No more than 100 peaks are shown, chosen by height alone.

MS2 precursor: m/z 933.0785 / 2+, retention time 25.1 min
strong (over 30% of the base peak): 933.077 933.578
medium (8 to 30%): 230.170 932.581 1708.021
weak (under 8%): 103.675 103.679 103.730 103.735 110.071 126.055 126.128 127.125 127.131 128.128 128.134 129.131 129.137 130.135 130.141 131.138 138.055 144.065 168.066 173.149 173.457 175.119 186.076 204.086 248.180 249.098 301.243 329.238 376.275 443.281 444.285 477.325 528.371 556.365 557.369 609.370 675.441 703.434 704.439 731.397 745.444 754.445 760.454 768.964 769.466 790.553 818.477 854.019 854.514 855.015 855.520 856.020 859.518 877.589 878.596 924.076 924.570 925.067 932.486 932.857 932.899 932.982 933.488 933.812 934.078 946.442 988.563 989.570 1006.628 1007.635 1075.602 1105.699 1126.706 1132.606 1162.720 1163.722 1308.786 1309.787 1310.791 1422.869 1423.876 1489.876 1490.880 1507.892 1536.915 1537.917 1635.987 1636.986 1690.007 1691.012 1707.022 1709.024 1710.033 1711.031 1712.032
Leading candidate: [TMT6plex]-VNIFGVESGK[TMT6plex]K[TMT6plex]
Probability correct: 0.99
Modified residues: a TMT 6/10/11-plex tag on the N-terminus, a TMT 6/10/11-plex tag on K10 and a TMT 6/10/11-plex tag on K11
Precursor error: +1.8 ppm
Backbone bonds with an ion: 9 of 10
Protein's organism: Homo sapiens
Interpreted peaks:
tag reporter 126.128
tag reporter 127.125
tag reporter 127.131
tag reporter 128.128
tag reporter 128.134
tag reporter 129.131
tag reporter 129.137
tag reporter 130.135
tag reporter 130.141
tag reporter 131.138
whole tag 230.170
a1 301.243
b1 329.238
y1 376.275
b2 443.281
b2 isotope 444.285
a3 528.371
b3 556.365
b3 isotope 557.369
a4 675.441
b4 703.434
b4 isotope 704.439
b10++ 745.444
b5 760.454
y10++ 768.964
y10++ isotope 769.466
y3 790.553
b6 859.518
y4 877.589
y4 isotope 878.596
precursor-H2O++ 924.076
precursor-NH3++ 924.570
precursor-NH3++ isotope 925.067
precursor++ 933.077
precursor++ isotope 933.578
precursor++ 2nd isotope 934.078
b7 988.563
b7 isotope 989.570
y5 1006.628
y5 isotope 1007.635
b8 1075.602
y6 1105.699
y7 1162.720
y7 isotope 1163.722
y8 1309.787
y8 isotope 1310.791
y9 1422.869
y9 isotope 1423.876
b10 1489.876
b10 isotope 1490.880
y10 1536.915
y10 isotope 1537.917

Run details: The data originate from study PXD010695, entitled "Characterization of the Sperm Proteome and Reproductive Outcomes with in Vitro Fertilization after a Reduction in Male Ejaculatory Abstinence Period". Species: Homo sapiens. Sample conditions: material: sperm from semen; clinical group: normal. Protease for the digest: trypsin. Instrument: Orbitrap Fusion; fragmentation: HCD.